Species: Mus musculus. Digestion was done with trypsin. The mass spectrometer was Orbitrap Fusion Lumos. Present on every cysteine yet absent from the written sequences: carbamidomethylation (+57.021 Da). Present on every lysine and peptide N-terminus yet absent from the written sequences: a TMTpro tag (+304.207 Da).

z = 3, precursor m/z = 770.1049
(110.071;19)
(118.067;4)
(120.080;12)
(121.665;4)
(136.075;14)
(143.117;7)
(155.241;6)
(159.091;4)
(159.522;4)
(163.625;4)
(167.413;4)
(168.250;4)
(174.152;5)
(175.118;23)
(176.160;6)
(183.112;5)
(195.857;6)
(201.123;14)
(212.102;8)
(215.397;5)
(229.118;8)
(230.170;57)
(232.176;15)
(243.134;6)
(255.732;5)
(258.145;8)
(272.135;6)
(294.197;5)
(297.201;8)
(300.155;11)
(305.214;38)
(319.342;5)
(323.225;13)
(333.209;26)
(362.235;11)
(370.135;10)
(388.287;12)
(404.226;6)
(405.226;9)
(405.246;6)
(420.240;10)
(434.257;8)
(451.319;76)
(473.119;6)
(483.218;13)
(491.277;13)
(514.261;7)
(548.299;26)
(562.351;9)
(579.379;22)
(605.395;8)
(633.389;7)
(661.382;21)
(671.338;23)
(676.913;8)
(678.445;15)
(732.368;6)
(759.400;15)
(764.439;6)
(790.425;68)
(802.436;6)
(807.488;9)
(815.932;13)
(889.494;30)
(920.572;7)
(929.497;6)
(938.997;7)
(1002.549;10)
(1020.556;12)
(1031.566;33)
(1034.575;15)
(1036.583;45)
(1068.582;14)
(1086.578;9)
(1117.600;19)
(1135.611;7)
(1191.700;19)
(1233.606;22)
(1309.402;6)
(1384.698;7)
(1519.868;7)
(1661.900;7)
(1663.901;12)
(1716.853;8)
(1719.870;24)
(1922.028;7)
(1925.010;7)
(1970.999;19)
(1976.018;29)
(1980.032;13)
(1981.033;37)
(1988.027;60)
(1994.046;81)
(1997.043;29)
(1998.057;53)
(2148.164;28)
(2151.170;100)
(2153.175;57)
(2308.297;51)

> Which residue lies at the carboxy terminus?
That is lysine (K).

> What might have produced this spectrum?
* GEGIEVLDRDIEVQK [almost certain, 99%]

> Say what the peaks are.
451.32 (y_1); 790.43 (b_5); 2308.30 (parent); 305.21 (tag ion); 889.49 (b_6); 548.30 (b_3); 579.38 (y_2); 661.38 (b_4); 1191.70 (y_7); 1117.60 (b_8); 678.45 (y_3); 491.28 (b_2); 815.93 (b_12^2); 362.24 (b_1); 300.16 (internal EGI); 807.49 (y_4); 562.35 (y_2-17); 633.39 (a_4); 514.26 (internal RDIE); 920.57 (y_5); 929.50 (b_14^2)

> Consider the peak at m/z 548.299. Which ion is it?
The peak at m/z 548.299 comes from b_3, that is, the first 3 residues (GEG), charge 1+.

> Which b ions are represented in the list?
b1, b2, b3, b4, b5, b6, b8, b12 and b14.